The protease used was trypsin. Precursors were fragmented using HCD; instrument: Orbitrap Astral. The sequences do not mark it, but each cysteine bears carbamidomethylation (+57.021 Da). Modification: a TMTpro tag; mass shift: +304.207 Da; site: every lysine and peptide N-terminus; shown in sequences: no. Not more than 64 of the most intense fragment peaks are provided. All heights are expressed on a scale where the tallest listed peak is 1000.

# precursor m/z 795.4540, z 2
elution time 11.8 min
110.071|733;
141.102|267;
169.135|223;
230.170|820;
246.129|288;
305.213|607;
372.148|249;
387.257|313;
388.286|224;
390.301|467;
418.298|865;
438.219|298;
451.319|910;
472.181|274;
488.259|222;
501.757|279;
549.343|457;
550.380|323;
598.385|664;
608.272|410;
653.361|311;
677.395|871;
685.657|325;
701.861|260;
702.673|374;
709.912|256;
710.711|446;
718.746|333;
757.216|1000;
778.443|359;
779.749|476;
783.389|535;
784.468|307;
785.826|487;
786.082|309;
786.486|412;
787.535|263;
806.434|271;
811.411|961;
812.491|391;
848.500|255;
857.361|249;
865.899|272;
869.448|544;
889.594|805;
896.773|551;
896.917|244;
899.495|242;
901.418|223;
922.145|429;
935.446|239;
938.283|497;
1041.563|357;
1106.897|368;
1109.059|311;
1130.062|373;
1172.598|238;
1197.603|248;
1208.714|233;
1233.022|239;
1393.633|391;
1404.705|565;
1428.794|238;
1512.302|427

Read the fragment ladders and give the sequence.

Taking the precursor at m/z 795.4540 with its charge of 2+, we get a neutral mass of 1588.893 Da.

y ladder as read from the C-terminus, with water plus a proton (19.018) as the base:
y1 451.319: +432.301 = K(+304.21)
y2 598.385: +147.066 = F
y3 784.468: +186.083 = W
y5 1041.563: +257.095 = a gap that fits C(+57.02) + P, or E + Q (order open)
y6 1172.598: +131.035 = M
The gap from the last y ion to the whole peptide (MH+) is 417.30, which corresponds to L/I with the terminal +304.21

With a proton (1.007) as the starting point, the b ladder from the N-terminus reads:
b1 418.298: +417.291 = L/I with the terminal +304.21
b2 549.343: +131.045 = M
b3 677.395: +128.052 = Q
b4 806.434: +129.039 = E
MH+ less water exceeds the last b ion by 765.46, corresponding to an unread stretch

Spectrum assigned to LMQEWFK (calc. 1588.893 Da). The ladders do not distinguish L from I.

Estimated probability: 98%
Ions assigned: 305.213 = tag ion; 390.301 = a1; 418.298 = b1; 451.319 = y1; 549.343 = b2; 598.385 = y2; 677.395 = b3; 778.443 = a4; 784.468 = y3; 806.434 = b4; 1041.563 = y5; 1172.598 = y6